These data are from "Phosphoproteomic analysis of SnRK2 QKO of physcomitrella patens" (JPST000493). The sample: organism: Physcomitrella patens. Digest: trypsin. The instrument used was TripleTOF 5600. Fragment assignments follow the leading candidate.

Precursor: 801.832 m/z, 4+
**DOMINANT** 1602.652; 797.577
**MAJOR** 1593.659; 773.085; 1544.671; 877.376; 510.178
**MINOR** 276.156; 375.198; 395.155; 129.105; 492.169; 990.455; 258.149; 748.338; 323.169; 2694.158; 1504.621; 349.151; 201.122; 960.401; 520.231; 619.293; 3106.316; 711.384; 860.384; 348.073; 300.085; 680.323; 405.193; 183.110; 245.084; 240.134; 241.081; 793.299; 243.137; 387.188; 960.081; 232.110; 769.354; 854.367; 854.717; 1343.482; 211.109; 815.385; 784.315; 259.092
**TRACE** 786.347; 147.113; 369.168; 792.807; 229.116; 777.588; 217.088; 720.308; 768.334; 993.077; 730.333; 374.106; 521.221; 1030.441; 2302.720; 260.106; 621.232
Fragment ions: 147.113: y1 +K; 276.156: y2 +E; 243.137: b2 +EL; 1602.652: b15; 258.149: y2-H2O; 877.376: y8-H3PO4; 1343.482: y11-H2O; 792.807: y13-H2O++; 793.299: y13-NH3++; 797.577: prec-NH3++++
Peptide: ELDDLELSNGDGTNEIQEQEC[Carbamidomethyl]S[Phospho]LGDSEK 40%; ELDDLELSNGDGTNEIQEQEC[Carbamidomethyl]SLGDS[Phospho]EK 15%; something unlisted 45%
Observed mass: 3203.299 Da